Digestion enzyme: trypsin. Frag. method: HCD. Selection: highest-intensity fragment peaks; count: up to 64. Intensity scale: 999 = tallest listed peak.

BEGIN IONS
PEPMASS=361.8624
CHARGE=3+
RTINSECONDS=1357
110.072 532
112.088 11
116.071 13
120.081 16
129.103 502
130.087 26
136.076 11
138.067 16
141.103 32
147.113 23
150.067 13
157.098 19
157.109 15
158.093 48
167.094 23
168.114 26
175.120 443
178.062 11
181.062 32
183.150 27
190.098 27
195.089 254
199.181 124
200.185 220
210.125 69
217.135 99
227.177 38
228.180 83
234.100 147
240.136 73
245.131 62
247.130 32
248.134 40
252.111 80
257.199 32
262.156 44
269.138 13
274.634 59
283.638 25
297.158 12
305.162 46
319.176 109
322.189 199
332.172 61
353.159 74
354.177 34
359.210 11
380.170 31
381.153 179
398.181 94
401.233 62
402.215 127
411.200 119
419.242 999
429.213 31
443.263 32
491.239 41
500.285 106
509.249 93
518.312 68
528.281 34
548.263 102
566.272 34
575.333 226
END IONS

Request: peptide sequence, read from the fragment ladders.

The precursor is at m/z 361.8624, its charge is 3+, and its neutral mass is 1082.565 Da.

We read the y series from the C-terminus, starting from water plus a proton (19.018):
y1 175.120: +156.102 = R
y2 322.189: +147.069 = F
y3 419.242: +97.053 = P
y4 518.312: +99.070 = V
y5 575.333: +57.021 = G
How far from the last y ion to MH+? 508.24 = an unassigned stretch

b ladder from the N-terminus, baseline proton = 1.007:
b2 195.089: +194.082 = a mass that would fit G + H
b3 252.111: +57.022 = G
b4 381.153: +129.042 = E
b5 509.249: +128.096 = K
b6 566.272: +57.023 = G

Partial sequence: [194.082]GEKGVPFR.

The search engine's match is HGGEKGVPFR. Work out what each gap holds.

HG accounts for the 194.082 gap (calc. 194.080).
Its calculated mass is 1082.562 Da, and the precursor gives 1082.565.

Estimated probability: 99%
Marked peaks: 110.072 imm. H, 112.088 imm. R-NH3, 120.081 imm. F, 129.103 int(GV-CO), 157.098 int(GV), 157.109 y(1)-H2O, 158.093 y(1)-NH3, 167.094 a(2), 175.120 y(1), 195.089 b(2), 210.125 y(3)++, 217.135 int(PF-CO), 234.100 b(3)-H2O, 245.131 int(PF), 252.111 b(3), 274.634 b(6)-H2O++, 283.638 b(6)++, 305.162 y(2)-NH3, 322.189 y(2), 353.159 a(4), 381.153 b(4), 401.233 y(3)-H2O, 402.215 y(3)-NH3, 419.242 y(3), 491.239 b(5)-H2O, 509.249 b(5), 518.312 y(4), 548.263 b(6)-H2O, 566.272 b(6), 575.333 y(5)